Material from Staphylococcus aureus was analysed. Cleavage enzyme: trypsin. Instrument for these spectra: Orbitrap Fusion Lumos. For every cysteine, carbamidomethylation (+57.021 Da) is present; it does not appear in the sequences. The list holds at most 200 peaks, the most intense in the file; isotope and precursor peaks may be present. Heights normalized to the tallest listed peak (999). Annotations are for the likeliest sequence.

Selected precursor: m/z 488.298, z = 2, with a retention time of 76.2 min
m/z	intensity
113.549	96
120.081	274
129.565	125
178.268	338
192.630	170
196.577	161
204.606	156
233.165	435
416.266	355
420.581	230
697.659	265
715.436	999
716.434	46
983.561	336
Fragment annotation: 715.436 = b6, 233.165 = a2, 120.081 = F immonium, 716.434 = b6 M+1
Likeliest peptide: FIIDILNK
P(correct): 0.25
Other candidates: none of these (confidence 0.75)
Observed mass: 974.581 Da